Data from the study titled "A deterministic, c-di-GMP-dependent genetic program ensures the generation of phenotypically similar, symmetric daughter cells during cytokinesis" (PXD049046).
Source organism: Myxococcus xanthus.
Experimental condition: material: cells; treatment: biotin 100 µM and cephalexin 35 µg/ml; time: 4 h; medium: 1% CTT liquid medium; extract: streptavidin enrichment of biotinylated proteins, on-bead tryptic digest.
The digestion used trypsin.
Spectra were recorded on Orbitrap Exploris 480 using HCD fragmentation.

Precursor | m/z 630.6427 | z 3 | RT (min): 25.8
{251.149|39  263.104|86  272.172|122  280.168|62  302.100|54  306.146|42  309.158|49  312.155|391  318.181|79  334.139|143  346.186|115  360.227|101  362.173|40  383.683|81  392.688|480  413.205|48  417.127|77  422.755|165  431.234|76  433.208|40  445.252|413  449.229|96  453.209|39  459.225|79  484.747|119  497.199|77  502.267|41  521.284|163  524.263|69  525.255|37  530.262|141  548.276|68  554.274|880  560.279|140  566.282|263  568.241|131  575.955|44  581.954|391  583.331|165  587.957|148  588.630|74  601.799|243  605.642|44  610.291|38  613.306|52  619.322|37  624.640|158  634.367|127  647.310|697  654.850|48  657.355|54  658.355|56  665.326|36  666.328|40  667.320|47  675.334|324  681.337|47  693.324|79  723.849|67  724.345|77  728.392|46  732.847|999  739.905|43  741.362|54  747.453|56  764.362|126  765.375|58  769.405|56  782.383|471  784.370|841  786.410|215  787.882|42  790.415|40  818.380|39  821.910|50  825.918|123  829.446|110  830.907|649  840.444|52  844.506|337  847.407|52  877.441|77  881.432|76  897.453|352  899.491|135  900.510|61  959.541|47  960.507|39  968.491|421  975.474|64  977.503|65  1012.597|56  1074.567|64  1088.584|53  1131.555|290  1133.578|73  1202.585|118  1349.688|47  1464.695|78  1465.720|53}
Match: GATPVDFAYAIHSDVGNR - very strong
Theoretical neutral mass: 1888.9068 Da; Explained intensity: 68%; Bond coverage: 14 of 17; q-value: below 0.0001
Annotation: 346.186 y(3) +GNR, 445.252 y(4) +V, 560.279 y(5) +D, 647.310 y(6) +S, 784.370 y(7) +H, 392.688 y(7)++, 897.453 y(8) +I, 449.229 y(8)++, 968.491 y(9) +A, 484.747 y(9)++, 1131.555 y(10) +Y, 566.282 y(10)++, 1202.585 y(11) +A, 601.799 y(11)++, 675.334 y(12)++ +F, 1464.695 y(13) +D, 732.847 y(13)++, 782.383 y(14)++ +V, 830.907 y(15)++ +P, 554.274 y(15)+++, 881.432 y(16)++ +T, 587.957 y(16)+++, 383.683 y(7)-H2O++, 666.328 y(12)-H2O++, 723.849 y(13)-H2O++, 821.910 y(15)-H2O++, 309.158 b(4)-H2O, 741.362 b(8)-H2O, 613.306 b(12)-H2O++, 624.640 parent-H2O+++, 251.149 int. IH, 263.104 int. DF, 306.146 int. AYA, 312.155 int. PVD, 334.139 int. DFA, 362.173 int. VDF, 413.205 int. TPVD, 433.208 int. VDFA, 453.209 int. IHSD, 459.225 int. PVDF, 530.262 int. PVDFA, 693.324 int. PVDFAY, 724.345 y(13)-H2O++ isotope